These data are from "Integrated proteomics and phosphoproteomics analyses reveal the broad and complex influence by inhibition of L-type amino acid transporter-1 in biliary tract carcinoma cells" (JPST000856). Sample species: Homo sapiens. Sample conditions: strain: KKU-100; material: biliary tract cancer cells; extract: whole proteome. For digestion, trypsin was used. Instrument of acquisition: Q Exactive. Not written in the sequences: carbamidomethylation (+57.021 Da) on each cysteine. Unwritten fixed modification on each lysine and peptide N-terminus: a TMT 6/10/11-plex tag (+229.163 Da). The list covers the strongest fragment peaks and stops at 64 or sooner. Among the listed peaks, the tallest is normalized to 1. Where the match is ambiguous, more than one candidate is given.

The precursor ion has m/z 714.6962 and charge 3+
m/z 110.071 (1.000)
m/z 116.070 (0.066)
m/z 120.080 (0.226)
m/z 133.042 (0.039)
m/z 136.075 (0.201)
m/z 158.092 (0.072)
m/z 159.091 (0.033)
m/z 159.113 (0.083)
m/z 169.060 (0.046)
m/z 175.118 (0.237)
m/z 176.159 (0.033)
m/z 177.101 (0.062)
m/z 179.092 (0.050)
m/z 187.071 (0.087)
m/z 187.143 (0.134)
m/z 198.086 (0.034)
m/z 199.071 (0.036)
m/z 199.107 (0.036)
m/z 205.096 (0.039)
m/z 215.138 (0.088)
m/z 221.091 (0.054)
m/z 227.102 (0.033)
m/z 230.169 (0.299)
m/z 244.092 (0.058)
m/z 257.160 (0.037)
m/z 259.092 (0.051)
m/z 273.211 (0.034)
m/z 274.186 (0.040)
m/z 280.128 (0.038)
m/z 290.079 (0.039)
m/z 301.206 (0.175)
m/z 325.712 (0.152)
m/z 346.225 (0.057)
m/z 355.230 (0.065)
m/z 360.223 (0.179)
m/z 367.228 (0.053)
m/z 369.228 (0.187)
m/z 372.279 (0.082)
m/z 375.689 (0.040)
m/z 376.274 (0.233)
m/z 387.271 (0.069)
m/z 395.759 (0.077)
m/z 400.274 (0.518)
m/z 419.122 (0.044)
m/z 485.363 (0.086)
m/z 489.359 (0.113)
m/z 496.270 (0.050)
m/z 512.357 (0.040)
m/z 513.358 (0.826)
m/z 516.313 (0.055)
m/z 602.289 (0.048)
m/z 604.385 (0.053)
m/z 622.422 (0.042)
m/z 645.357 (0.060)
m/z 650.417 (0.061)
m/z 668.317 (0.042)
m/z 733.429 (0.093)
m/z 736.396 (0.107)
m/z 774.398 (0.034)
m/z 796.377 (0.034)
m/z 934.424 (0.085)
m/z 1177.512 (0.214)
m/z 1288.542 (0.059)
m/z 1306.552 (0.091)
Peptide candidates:
1. AVLHSVEGGECEEEIVR | 0.99
Mods: only the fixed ones
Formula: C87[13C]4H149N24[15N]O32S
Precursor mass error: +2.0 ppm
Matched intensity: 68%
Backbone bonds with an ion: 14 of 16
Residues the ladder does not order: G8-E10
Fragment assignments: 110.07 imm H | 133.04 imm C(cam) | 158.09 y1-NH3 | 169.06 internal-EG-H2O | 175.12 y1 | 187.07 internal-EG | 230.17 cleaved tag | 244.09 internal-EGG | 257.16 y2-NH3 | 259.09 internal-EE | 273.21 a1 | 274.19 y2 | 290.08 internal-EC | 301.21 b1 | 325.71 b4++ | 360.22 b5-H2O++ | 369.23 b5++ | 372.28 a2 | 387.27 y3 | 400.27 b2 | 419.12 internal-ECE | 485.36 a3 | 513.36 b3 | 516.31 y4 | 622.42 a4 | 645.36 y5 | 650.42 b4 | 774.40 y6 | 934.42 y7 | 1177.51 y10 | 1288.54 y11-H2O | 1306.55 y11